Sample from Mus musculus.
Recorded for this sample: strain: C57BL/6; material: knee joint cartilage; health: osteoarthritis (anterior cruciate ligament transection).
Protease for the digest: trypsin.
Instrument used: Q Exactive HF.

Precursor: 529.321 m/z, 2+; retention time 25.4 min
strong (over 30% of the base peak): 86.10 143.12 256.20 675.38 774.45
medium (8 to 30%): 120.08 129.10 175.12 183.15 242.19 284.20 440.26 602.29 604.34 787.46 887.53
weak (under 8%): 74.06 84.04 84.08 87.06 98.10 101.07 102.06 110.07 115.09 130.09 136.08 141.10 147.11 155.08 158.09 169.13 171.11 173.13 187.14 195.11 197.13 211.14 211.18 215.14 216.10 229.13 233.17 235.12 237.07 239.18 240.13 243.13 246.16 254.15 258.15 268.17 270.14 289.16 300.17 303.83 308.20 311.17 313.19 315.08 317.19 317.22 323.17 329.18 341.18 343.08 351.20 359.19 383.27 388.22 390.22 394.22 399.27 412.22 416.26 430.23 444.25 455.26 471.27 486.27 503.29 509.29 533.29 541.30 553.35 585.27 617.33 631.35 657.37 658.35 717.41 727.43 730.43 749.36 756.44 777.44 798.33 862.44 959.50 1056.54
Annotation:
ion	m/z
y1 +R	175.12
y2 +A	246.16
y3 +A	317.19
y4 +V	416.26
y5 +S	503.29
y6 +T	604.34
y7 +A	675.38
y8 +V	774.45
y9 +L	887.53
b1 +[Carbamidomethyl]-L	171.11
b2 +L	284.20
b3 +V	383.27
y1-NH3	158.09
y2-NH3	229.13
y3-NH3	300.17
y5-NH3	486.27
y7-H2O	657.37
y7-NH3	658.35
y8-H2O	756.44
a1	143.12
a2	256.20
internal-SVA-H2O	240.13
internal-SVA	258.15
internal-SVAA	329.18
internal-VATS	359.19
Imm-T	74.06
Imm-L/I	86.10
Sequence: [Carbamidomethyl]-LLVATSVAAR, probability 85%
PTMs: carbamidomethylation on the N-terminus; Formula: C46H84N14O14; Theoretical neutral mass: 1056.6291 Da; Species: Mus musculus; Stretches of unproven order: none